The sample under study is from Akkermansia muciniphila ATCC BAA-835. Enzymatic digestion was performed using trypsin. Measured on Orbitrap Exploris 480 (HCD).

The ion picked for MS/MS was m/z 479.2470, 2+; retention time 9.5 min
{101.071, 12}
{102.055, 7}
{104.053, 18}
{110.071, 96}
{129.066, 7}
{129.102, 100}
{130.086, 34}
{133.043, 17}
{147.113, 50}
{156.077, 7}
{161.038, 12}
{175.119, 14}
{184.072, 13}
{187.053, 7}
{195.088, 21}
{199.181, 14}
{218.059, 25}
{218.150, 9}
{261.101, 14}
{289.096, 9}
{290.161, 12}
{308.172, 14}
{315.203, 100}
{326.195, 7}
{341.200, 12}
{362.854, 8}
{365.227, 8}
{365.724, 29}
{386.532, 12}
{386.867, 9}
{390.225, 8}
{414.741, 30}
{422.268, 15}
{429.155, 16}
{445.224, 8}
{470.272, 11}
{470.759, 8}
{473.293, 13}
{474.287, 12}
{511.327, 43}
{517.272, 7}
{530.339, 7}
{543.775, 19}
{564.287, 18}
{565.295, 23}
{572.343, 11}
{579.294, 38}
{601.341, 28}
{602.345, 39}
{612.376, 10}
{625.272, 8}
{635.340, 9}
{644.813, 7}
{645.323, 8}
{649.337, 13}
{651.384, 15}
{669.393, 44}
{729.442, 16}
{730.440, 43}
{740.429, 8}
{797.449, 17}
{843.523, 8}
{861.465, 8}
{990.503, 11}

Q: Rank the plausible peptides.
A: GCGAGTPVPAK, probability 99%

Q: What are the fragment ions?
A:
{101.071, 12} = unassigned
{102.055, 7} = unassigned
{104.053, 18} = unassigned
{110.071, 96} = unassigned
{129.066, 7} = unassigned
{129.102, 100} = y1-H2O
{130.086, 34} = y1-NH3
{133.043, 17} = a2
{147.113, 50} = y1
{156.077, 7} = unassigned
{161.038, 12} = b2
{175.119, 14} = unassigned
{184.072, 13} = unassigned
{187.053, 7} = unassigned
{195.088, 21} = unassigned
{199.181, 14} = unassigned
{218.059, 25} = b3
{218.150, 9} = y2
{261.101, 14} = a4
{289.096, 9} = b4
{290.161, 12} = unassigned
{308.172, 14} = unassigned
{315.203, 100} = y3
{326.195, 7} = y7-H2O++
{341.200, 12} = unassigned
{362.854, 8} = unassigned
{365.227, 8} = unassigned
{365.724, 29} = unassigned
{386.532, 12} = unassigned
{386.867, 9} = unassigned
{390.225, 8} = y9-H2O++
{414.741, 30} = unassigned
{422.268, 15} = unassigned
{429.155, 16} = b6-H2O
{445.224, 8} = unassigned
{470.272, 11} = unassigned
{470.759, 8} = unassigned
{473.293, 13} = unassigned
{474.287, 12} = unassigned
{511.327, 43} = y5
{517.272, 7} = unassigned
{530.339, 7} = unassigned
{543.775, 19} = unassigned
{564.287, 18} = unassigned
{565.295, 23} = unassigned
{572.343, 11} = unassigned
{579.294, 38} = unassigned
{601.341, 28} = unassigned
{602.345, 39} = unassigned
{612.376, 10} = y6
{625.272, 8} = b8-H2O
{635.340, 9} = unassigned
{644.813, 7} = unassigned
{645.323, 8} = unassigned
{649.337, 13} = unassigned
{651.384, 15} = y7-H2O
{669.393, 44} = y7
{729.442, 16} = unassigned
{730.440, 43} = unassigned
{740.429, 8} = y8
{797.449, 17} = y9
{843.523, 8} = unassigned
{861.465, 8} = unassigned
{990.503, 11} = unassigned

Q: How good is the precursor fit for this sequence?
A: The expected m/z is 479.2448, making the error +4.7 ppm.

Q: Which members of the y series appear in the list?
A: y1, y2, y3, y5, y6, y7, y8 and y9.

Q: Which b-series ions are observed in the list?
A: b2, b3 and b4.